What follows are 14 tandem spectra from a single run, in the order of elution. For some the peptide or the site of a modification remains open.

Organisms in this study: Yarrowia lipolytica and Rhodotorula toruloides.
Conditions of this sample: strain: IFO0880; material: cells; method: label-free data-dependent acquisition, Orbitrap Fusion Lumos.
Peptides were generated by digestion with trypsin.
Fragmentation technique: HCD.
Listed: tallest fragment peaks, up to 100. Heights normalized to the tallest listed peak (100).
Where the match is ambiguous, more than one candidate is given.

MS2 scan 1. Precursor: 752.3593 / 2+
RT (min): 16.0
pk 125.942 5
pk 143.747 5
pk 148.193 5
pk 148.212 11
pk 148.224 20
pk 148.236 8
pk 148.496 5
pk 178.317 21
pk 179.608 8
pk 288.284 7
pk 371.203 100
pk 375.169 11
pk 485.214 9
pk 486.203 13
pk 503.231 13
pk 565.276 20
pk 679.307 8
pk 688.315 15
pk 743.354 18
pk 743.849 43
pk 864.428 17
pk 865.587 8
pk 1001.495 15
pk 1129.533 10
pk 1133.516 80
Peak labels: 375.169 is y2 +C(nem)K; 503.231 is y3 +Q; 1133.516 is y9; 371.203 is b3 +RVD; 864.428 is b8; 1001.495 is b9 +H; 1129.533 is b10 +Q; 565.276 is b10^2; 679.307 is b11^2 +C(nem); 485.214 is y3-H2O; 486.203 is y3-NH3; 743.354 is precursor-H2O^2; 743.849 is precursor-NH3^2
Possible peptides:
#1 RVDPNGPQHQC(nem)K | highly likely
PTMs: N-ethylmaleimide on C11; Bonds covered: 5 of 11; Order taken from the database: R1-D3, P4-Q8

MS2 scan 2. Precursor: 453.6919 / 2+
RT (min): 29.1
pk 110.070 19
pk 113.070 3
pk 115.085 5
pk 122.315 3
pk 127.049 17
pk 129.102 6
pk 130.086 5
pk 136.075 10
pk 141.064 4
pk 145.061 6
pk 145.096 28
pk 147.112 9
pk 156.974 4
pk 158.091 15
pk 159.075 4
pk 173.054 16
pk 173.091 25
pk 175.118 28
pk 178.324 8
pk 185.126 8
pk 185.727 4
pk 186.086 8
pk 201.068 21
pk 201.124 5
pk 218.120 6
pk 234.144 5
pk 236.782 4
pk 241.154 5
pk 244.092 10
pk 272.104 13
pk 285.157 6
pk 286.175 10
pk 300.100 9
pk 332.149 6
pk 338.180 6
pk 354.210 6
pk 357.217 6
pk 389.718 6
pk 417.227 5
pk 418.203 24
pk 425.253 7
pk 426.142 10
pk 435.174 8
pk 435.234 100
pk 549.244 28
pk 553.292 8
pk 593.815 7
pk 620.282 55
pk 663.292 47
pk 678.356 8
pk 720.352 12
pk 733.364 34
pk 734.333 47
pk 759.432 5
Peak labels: 175.118 is y1 +R; 338.180 is y2 +Y; 435.234 is y3 +P; 663.292 is y4 +C(nem); 332.149 is y4^2; 734.333 is y5 +A; 173.054 is b2 +GD; 244.092 is b3 +A; 158.091 is y1-NH3; 418.203 is y3-NH3; 145.061 is a2; 272.104 is AC(nem)-CO internal; 300.100 is AC(nem) internal; 136.075 is imm. Y
Possible peptides:
#1 GDAC(nem)PYR | almost certain
PTMs: N-ethylmaleimide on C4; Bonds covered: 5 of 6; Order taken from the database: G1-D2

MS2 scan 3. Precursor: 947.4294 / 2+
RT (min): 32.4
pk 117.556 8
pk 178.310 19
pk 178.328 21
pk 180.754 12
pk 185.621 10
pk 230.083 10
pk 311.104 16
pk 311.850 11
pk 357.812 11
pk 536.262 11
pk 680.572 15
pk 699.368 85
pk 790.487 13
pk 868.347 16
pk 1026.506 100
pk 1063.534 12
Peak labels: 699.368 is y6; 1026.506 is y9 +PTE; 311.104 is b2 +YM(ox); 868.347 is b8
Possible peptides:
#1 YM(ox)GEQSGVPTEPPEQTK | about even

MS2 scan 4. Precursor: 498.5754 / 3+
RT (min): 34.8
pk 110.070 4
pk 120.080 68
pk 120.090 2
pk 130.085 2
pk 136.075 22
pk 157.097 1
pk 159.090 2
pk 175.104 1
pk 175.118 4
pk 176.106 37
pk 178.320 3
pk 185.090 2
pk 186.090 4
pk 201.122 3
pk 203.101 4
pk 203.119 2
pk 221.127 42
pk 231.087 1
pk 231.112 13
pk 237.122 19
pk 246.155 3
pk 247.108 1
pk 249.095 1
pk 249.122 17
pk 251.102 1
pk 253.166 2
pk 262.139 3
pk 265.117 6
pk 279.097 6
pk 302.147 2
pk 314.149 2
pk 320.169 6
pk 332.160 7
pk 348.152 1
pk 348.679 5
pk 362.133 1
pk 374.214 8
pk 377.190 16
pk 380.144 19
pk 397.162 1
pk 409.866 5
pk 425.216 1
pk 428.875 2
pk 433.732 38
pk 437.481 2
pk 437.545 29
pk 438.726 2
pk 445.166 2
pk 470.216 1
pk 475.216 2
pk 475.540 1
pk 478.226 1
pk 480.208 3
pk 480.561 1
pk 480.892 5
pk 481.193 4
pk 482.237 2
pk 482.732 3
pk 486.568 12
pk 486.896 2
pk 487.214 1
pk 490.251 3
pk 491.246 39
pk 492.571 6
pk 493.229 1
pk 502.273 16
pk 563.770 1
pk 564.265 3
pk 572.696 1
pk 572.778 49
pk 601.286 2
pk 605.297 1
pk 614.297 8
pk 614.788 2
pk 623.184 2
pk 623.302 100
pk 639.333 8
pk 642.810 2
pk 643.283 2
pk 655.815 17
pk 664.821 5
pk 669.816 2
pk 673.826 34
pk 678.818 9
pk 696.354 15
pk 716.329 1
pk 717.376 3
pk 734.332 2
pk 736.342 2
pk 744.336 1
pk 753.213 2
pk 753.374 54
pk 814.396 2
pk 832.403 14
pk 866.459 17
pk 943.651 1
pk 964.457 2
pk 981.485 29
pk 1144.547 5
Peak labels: 175.118 is y1 +R; 246.155 is y2 +A; 374.214 is y3 +Q; 502.273 is y4 +Q; 639.333 is y5 +H; 320.169 is y5^2; 696.354 is y6 +G; 348.679 is y6^2; 753.374 is y7 +G; 377.190 is y7^2; 866.459 is y8 +L; 433.732 is y8^2; 981.485 is y9 +D; 491.246 is y9^2; 1144.547 is y10 +Y; 572.778 is y10^2; 623.302 is y11^2 +T; 673.826 is y12^2 +T; 249.122 is b2 +FT; 736.342 is y7-NH3; 425.216 is y8-NH3^2; 964.457 is y9-NH3; 482.237 is y9-H2O^2; 482.732 is y9-NH3^2; 563.770 is y10-H2O^2; 564.265 is y10-NH3^2; 614.297 is y11-H2O^2; 614.788 is y11-NH3^2; 664.821 is y12-H2O^2; 231.112 is b2-H2O; 332.160 is b3-H2O; 221.127 is a2; 492.571 is precursor-H2O^3; 185.090 is TT-H2O internal; 203.101 is TT internal; 237.122 is TY-CO internal; 247.108 is TY-H2O internal; 251.102 is YD-CO internal; 265.117 is TY internal; 279.097 is YD internal; 362.133 is TYD-H2O internal; 380.144 is TYD internal; 481.193 is TTYD internal; 493.229 is TYDL internal; 110.070 is imm. H; 120.080 is imm. F; 136.075 is imm. Y
Possible peptides:
#1 FTTYDLGGHQQAR | almost certain
PTMs: none; Bonds covered: 12 of 12; Order taken from the database: none

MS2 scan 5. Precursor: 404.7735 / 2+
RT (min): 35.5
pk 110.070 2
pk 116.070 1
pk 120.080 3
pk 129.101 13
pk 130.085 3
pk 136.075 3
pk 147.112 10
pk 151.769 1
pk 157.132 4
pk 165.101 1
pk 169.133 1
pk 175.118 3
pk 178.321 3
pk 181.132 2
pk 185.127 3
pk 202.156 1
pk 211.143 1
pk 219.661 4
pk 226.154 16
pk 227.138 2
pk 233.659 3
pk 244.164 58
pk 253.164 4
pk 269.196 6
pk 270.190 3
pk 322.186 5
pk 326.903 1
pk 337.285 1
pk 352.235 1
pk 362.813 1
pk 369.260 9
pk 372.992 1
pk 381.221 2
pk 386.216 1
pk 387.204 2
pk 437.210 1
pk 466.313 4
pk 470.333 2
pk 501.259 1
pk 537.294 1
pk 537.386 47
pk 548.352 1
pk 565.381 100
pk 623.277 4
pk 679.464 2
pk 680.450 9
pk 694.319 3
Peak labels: 147.112 is y1 +K; 244.164 is y2 +P; 270.190 is b2 +LR; 369.260 is b3 +V; 466.313 is b4 +P; 233.659 is b4^2; 565.381 is b5 +V; 129.101 is y1-H2O; 130.085 is y1-NH3; 226.154 is y2-H2O; 227.138 is y2-NH3; 253.164 is b2-NH3; 352.235 is b3-NH3; 548.352 is b5-NH3; 537.386 is a5
Possible peptides:
#1 LRVPVPK | highly likely
PTMs: none; Bonds covered: 5 of 6; Order taken from the database: L1-R2

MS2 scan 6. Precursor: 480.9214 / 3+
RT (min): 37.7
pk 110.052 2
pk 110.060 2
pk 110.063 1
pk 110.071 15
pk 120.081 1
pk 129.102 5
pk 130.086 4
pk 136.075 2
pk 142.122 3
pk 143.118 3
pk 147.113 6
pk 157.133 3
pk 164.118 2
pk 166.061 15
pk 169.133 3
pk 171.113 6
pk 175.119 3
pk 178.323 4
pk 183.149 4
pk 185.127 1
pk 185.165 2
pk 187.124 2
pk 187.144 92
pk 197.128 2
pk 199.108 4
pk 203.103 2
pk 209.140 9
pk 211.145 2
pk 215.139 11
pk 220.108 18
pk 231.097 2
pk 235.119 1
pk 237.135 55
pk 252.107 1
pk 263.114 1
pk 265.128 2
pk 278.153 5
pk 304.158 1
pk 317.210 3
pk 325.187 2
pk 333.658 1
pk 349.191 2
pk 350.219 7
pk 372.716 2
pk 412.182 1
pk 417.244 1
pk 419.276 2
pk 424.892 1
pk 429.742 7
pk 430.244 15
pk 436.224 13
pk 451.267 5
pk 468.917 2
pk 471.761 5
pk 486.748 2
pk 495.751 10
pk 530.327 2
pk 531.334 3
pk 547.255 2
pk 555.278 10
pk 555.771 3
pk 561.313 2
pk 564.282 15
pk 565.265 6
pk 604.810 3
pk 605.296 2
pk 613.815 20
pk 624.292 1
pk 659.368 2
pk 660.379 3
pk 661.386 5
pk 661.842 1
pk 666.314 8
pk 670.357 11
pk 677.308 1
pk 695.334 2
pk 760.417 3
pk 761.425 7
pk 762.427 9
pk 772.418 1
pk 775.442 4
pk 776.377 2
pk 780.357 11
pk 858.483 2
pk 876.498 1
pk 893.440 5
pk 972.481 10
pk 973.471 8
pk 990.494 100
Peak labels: 147.113 is y1 +K; 278.153 is y2 +M; 349.191 is y3 +A; 436.224 is y4 +S; 565.265 is y5 +E; 666.314 is y6 +T; 333.658 is y6^2; 780.357 is y7 +N; 893.440 is y8 +L; 990.494 is y9 +P; 495.751 is y9^2; 564.282 is y10^2 +H; 613.815 is y11^2 +V; 670.357 is y12^2 +I; 215.139 is b2 +TI; 451.267 is b4 +VH; 775.442 is b7 +PLN; 876.498 is b8 +T; 129.102 is y1-H2O; 130.086 is y1-NH3; 547.255 is y5-H2O; 972.481 is y9-H2O; 973.471 is y9-NH3; 486.748 is y9-H2O^2; 555.278 is y10-H2O^2; 555.771 is y10-NH3^2; 604.810 is y11-H2O^2; 605.296 is y11-NH3^2; 661.842 is y12-NH3^2; 197.128 is b2-H2O; 858.483 is b8-H2O; 429.742 is b8-H2O^2; 187.144 is a2; 183.149 is PL-CO internal; 203.103 is TE-CO internal; 209.140 is VH-CO internal; 211.145 is PL internal; 231.097 is TE internal; 235.119 is HP internal; 237.135 is VH internal; 325.187 is PLN internal; 350.219 is IVH internal; 110.071 is imm. H
Possible peptides:
#1 TIVHPLNTESAMK | almost certain
PTMs: none; Bonds covered: 12 of 12; Order taken from the database: none

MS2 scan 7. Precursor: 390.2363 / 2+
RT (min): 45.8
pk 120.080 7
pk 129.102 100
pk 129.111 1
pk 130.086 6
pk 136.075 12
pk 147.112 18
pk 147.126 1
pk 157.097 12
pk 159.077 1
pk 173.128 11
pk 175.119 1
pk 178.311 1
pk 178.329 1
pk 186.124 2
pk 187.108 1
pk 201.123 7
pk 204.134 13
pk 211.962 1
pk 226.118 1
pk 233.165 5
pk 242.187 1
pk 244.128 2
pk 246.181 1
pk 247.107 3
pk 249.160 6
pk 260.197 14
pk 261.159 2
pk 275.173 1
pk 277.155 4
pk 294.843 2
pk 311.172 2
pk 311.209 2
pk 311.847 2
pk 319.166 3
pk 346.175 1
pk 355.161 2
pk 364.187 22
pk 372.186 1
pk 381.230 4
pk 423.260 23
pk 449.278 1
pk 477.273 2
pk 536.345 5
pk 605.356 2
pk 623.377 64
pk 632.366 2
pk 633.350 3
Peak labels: 147.112 is y1 +K; 260.197 is y2 +L; 423.260 is y3 +Y; 536.345 is y4 +I; 623.377 is y5 +S; 157.097 is b2 +GV; 244.128 is b3 +S; 130.086 is y1-NH3; 242.187 is y2-H2O; 605.356 is y5-H2O; 226.118 is b3-H2O; 129.102 is a2; 381.230 is precursor-H2O^2; 173.128 is SI-CO internal; 187.108 is VS internal; 201.123 is SI internal; 249.160 is IY-CO internal; 277.155 is IY internal; 346.175 is SIY-H2O internal; 364.187 is SIY internal; 477.273 is SIYL internal; 136.075 is imm. Y
Possible peptides:
#1 GVSIYLK | almost certain
PTMs: none; Bonds covered: 5 of 6; Order taken from the database: G1-V2

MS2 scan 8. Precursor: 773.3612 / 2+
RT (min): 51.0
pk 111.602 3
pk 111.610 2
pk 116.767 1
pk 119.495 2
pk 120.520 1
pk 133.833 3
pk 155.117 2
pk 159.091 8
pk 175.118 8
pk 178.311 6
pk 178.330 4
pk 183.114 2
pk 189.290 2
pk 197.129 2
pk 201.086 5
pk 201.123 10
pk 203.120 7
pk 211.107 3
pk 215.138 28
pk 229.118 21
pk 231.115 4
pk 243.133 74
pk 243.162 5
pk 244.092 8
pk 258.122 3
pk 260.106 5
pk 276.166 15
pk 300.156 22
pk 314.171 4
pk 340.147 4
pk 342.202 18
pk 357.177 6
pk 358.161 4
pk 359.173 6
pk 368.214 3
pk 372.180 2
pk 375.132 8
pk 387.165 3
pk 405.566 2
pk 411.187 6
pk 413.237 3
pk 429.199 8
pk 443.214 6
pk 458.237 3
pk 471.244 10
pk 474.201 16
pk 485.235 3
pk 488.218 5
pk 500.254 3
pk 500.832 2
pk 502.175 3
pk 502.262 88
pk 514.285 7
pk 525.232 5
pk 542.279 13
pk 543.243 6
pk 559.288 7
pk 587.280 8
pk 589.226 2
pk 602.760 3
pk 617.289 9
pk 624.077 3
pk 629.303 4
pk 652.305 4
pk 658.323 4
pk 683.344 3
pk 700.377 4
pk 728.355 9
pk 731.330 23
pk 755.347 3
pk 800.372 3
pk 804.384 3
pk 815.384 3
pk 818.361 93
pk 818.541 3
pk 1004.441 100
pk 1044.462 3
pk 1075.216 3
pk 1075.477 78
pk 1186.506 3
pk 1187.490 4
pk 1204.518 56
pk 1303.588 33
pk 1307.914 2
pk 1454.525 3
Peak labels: 175.118 is y1 +R; 276.166 is y2 +T; 502.262 is y4 +PE; 617.289 is y5 +D; 731.330 is y6 +N; 818.361 is y7 +S; 1004.441 is y8 +W; 1075.477 is y9 +A; 1204.518 is y10 +E; 602.760 is y10^2; 1303.588 is y11 +V; 243.133 is b2 +LE; 342.202 is b3 +V; 471.244 is b4 +E; 542.279 is b5 +A; 728.355 is b6 +W; 815.384 is b7 +S; 1044.462 is b9 +ND; 485.235 is y4-NH3; 1186.506 is y10-H2O; 1187.490 is y10-NH3; 215.138 is a2; 514.285 is a5; 201.086 is EA internal; 201.123 is EV-CO internal; 211.107 is EV-H2O internal; 229.118 is EV internal; 258.122 is AW internal; 300.156 is VEA internal; 340.147 is EVE-H2O internal; 358.161 is EVE internal; 387.165 is EAW internal; 429.199 is EVEA internal; 159.091 is imm. W
Possible peptides:
#1 LEVEAWSNDPETR | almost certain
PTMs: none; Bonds covered: 10 of 12; Order taken from the database: L1-E2, P10-E11

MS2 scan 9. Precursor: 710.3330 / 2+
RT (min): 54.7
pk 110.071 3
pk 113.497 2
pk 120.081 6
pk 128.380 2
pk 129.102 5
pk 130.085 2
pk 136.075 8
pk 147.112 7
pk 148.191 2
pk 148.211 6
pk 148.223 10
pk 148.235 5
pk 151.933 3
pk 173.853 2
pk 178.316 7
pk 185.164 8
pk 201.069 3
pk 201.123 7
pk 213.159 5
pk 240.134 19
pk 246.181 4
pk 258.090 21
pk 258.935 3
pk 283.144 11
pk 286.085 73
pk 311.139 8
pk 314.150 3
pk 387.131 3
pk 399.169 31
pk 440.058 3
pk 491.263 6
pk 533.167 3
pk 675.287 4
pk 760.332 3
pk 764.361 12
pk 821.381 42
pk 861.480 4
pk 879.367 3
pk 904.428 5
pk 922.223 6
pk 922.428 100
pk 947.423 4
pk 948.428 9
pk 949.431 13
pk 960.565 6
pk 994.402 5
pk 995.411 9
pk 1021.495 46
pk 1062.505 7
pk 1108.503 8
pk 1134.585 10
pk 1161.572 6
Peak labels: 147.112 is y1 +K; 246.181 is y2 +V; 491.263 is y4 +NM; 764.361 is y7 +GTD; 821.381 is y8 +G; 922.428 is y9 +T; 1021.495 is y10 +V; 1134.585 is y11 +I; 286.085 is b2 +GC(nem); 399.169 is b3 +I; 129.102 is y1-H2O; 130.085 is y1-NH3; 258.090 is a2; 185.164 is IV-CO internal; 201.123 is VT internal; 213.159 is IV internal
Possible peptides:
#1 GC(nem)IVTGGTDNMVK | almost certain
PTMs: N-ethylmaleimide on C2; Bonds covered: 8 of 12; Order taken from the database: G1-C2, G7-D9, N10-M11

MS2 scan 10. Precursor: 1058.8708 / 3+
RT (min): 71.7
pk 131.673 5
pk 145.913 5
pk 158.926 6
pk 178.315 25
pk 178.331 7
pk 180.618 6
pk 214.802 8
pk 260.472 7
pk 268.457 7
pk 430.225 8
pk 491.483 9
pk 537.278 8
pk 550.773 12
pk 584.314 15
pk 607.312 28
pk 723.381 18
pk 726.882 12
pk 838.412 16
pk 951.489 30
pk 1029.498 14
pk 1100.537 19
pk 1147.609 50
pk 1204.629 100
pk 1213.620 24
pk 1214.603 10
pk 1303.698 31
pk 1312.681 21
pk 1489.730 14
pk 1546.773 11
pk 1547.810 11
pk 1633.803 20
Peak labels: 723.381 is y6; 838.412 is y7 +D; 951.489 is y8 +L; 1147.609 is y10 +PV; 1204.629 is y11 +G; 1303.698 is y12 +V; 1546.773 is y15 +GGE; 1633.803 is y16 +S; 584.314 is b5; 1029.498 is b9; 1100.537 is b10 +A; 550.773 is b10^2; 1213.620 is b11 +L; 607.312 is b11^2; 1312.681 is b12 +V; 726.882 is b14-H2O^2
Possible peptides:
#1 QREAVTQTDALVASASGGEVGPVLDNTGLYR | highly likely
PTMs: none; Bonds covered: 13 of 30; Order taken from the database: Q1-V5, T6-D9, A13-A15, G17-E19, P22-V23, N26-R31

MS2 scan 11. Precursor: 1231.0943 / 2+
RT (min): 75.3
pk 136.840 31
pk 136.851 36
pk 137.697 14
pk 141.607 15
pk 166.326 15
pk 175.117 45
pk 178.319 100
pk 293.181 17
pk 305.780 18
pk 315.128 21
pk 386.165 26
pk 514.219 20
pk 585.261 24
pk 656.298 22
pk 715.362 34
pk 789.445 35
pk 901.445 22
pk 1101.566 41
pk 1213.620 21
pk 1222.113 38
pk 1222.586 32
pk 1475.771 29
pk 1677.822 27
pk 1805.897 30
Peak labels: 175.117 is y1 +R; 715.362 is y5; 901.445 is y6 +W; 1101.566 is y8 +SL; 1677.822 is y14; 1805.897 is y15 +Q; 315.128 is b3 +(ac)-ASN; 386.165 is b4 +A; 514.219 is b5 +Q; 585.261 is b6 +A; 656.298 is b7 +A; 1222.113 is precursor-H2O^2; 1222.586 is precursor-NH3^2
Possible peptides:
#1 (ac)-ASNAQAAQTTSSSLSLWFQQHR | highly likely
PTMs: acetylation on the N-terminus; Bonds covered: 10 of 21; Order taken from the database: A1-N3, T9-L14, S15-L16, F18-H21

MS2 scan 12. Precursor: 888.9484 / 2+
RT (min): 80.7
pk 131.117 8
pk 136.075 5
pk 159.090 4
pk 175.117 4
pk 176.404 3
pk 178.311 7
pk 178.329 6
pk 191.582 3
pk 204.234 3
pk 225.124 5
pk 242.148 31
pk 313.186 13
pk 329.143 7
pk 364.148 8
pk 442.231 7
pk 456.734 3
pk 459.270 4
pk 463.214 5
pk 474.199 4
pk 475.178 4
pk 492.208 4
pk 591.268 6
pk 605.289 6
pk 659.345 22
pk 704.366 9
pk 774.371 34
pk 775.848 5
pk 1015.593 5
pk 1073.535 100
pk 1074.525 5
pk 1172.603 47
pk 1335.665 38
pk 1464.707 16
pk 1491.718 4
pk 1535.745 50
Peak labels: 175.117 is y1 +R; 459.270 is y4 +NGL; 659.345 is y6 +AE; 774.371 is y7 +D; 1073.535 is y9 +WI; 1172.603 is y10 +V; 1335.665 is y11 +Y; 1464.707 is y12 +E; 1535.745 is y13 +A; 242.148 is b2 +IQ; 313.186 is b3 +A; 442.231 is b4 +E; 605.289 is b5 +Y; 704.366 is b6 +V; 225.124 is b2-NH3; 329.143 is QAE internal; 364.148 is AEY internal; 463.214 is AEYV internal; 492.208 is QAEY internal; 136.075 is imm. Y; 159.090 is imm. W
Possible peptides:
#1 IQAEYVWIDAENGLR | almost certain
PTMs: none; Bonds covered: 9 of 14; Species: Rhodotorula toruloides; Order taken from the database: I1-Q2, W7-I8, A10-E11, N12-L14

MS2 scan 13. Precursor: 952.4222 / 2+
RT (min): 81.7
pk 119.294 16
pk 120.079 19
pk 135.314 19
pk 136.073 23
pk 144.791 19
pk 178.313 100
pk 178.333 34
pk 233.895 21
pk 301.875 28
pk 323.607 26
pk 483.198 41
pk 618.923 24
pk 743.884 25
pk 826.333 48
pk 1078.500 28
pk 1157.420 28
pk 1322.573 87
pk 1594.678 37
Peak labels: 1078.500 is y8; 1322.573 is y10 +DE; 483.198 is b4; 826.333 is b7 +VDE; 1594.678 is b13; 120.079 is imm. F; 136.073 is imm. Y
Possible peptides:
#1 (pyro)-QSFHVDELYETFDYK | highly likely
PTMs: cyclisation to pyroglutamate on the N-terminus; Bonds covered: 4 of 14; Order taken from the database: Q1-H4, D6-E7, L8-D13, Y14-K15

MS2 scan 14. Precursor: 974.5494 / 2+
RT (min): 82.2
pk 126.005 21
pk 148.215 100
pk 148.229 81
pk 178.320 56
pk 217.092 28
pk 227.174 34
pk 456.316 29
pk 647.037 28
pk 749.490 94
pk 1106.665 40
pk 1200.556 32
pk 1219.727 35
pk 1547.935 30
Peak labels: 456.316 is y4; 749.490 is y7 +PPV; 1106.665 is y11; 1219.727 is y12 +L
Possible peptides:
#1 MLNEIQLATNAPPVPVLK | about even